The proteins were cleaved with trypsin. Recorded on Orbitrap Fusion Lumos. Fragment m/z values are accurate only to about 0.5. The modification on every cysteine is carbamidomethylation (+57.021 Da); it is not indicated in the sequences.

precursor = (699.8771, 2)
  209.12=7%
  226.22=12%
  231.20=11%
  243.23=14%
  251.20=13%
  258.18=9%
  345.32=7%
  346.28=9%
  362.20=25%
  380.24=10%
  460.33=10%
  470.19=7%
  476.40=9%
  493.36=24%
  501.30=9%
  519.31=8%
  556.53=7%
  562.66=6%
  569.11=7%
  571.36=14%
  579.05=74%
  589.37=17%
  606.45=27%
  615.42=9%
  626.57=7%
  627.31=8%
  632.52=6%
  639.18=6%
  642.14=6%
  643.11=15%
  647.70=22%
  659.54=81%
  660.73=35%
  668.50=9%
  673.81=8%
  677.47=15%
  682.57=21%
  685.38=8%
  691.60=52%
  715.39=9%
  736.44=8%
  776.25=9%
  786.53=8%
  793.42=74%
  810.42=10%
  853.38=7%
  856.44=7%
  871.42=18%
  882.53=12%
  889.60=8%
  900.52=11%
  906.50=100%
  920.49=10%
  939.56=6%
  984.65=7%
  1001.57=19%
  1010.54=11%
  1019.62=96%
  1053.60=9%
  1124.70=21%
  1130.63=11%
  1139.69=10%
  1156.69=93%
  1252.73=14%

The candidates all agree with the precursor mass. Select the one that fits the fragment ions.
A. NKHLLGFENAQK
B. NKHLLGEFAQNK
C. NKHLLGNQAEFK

A.

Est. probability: 0.99
Peak assignments:
| m/z | ion |
|---|---|
| 226.22 | b(2)-NH3 |
| 243.23 | b(2) |
| 258.18 | y(2)-NH3 |
| 346.28 | y(3) |
| 362.20 | b(3)-H2O |
| 380.24 | b(3) |
| 460.33 | y(4) |
| 476.40 | b(4)-NH3 |
| 493.36 | b(4) |
| 571.36 | y(5)-H2O |
| 579.05 | y(10)²⁺ |
| 589.37 | y(5) or b(5)-NH3 |
| 606.45 | b(5) |
| 643.11 | y(11)²⁺ |
| 736.44 | y(6) |
| 793.42 | y(7) |
| 810.42 | b(7) |
| 889.60 | y(8)-NH3 |
| 906.50 | y(8) |
| 939.56 | b(8) |
| 1001.57 | y(9)-H2O |
| 1019.62 | y(9) |
| 1053.60 | b(9) |
| 1124.70 | b(10) |
| 1139.69 | y(10)-NH3 |
| 1156.69 | y(10) |
| 1252.73 | b(11) |